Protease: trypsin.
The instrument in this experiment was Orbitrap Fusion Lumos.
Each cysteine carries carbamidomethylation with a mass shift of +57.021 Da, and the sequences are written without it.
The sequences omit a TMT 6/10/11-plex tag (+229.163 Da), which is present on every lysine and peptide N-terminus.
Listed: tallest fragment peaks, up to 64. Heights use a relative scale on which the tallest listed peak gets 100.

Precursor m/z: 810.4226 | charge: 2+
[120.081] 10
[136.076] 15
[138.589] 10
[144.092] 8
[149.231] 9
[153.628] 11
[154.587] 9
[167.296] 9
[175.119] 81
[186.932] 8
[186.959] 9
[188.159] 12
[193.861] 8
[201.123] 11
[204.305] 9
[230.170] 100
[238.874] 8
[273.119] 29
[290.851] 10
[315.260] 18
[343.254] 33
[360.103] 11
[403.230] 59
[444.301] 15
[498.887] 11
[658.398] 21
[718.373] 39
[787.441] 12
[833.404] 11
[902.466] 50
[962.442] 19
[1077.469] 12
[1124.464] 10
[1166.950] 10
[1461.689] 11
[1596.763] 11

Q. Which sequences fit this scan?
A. {"LTVDEDLSDIDR": 0.99}

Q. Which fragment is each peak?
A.
* 175.119 = y1
* 201.123 = int TV
* 230.170 = cleaved tag
* 273.119 = y2-17
* 315.260 = a1
* 343.254 = b1
* 360.103 = int DED
* 403.230 = y3
* 444.301 = b2
* 658.398 = b4
* 718.373 = y6
* 787.441 = b5
* 833.404 = y7
* 902.466 = b6
* 962.442 = y8
* 1077.469 = y9

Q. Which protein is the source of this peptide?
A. Serine/threonine-protein phosphatase 4 regulatory subunit 4 (Ppp4r4, Q8C0Y0), residues 49 to 60.